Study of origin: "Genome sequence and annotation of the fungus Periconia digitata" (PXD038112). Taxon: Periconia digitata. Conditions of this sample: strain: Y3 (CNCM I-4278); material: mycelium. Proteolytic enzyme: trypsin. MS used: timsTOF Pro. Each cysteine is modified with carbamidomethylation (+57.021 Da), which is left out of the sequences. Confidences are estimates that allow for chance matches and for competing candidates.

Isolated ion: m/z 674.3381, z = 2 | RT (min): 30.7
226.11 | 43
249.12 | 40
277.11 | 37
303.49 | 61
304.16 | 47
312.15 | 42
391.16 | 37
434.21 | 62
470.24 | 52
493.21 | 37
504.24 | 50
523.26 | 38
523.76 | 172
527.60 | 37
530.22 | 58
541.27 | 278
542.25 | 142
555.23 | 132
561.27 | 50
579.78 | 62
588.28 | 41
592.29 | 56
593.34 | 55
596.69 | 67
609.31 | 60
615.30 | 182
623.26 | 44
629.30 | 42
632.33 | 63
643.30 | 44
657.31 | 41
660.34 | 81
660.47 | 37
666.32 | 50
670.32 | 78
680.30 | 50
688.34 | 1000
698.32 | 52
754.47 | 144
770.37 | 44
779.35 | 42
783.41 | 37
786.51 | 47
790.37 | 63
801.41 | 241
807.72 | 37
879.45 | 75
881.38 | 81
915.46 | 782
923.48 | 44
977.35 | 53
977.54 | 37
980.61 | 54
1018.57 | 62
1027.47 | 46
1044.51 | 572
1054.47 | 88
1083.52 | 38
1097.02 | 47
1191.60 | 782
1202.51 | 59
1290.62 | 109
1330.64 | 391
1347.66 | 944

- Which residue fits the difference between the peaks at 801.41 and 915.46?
  Between the peaks lies a gap of 114.05, matching asparagine (N), for which the residue mass is 114.04.

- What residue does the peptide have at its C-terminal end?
  Residue: lysine (K).

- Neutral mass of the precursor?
  The expression (m/z − 1.00728) × 2 evaluates to 1346.662 Da.

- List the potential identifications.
  GVFENIFADAHK
Certainty: 99%
Runners-up: -

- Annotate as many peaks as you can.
  b3 (304.16); y4 (470.24); y5-H2O (523.26); b5-NH3 (530.22); y5 (541.27); b11-H2O^2 (592.29); b6-NH3 (643.30); b6 (660.34); y6-H2O (670.32); y6 (688.34); y7-H2O (783.41); b7-NH3 (790.37); y7 (801.41); y8 (915.46); y9-NH3 (1027.47); y9 (1044.51); y11 (1290.62); parent (1347.66)

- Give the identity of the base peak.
  The annotation at m/z 688.34 is y6, which stands for the last 6 residues (FADAHK), charge 1+.

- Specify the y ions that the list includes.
  y4, y5, y6, y7, y8, y9 and y11.

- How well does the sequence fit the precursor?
  We calculate m/z 674.3382, so the error is -0.2 ppm.

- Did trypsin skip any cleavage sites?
  None were missed.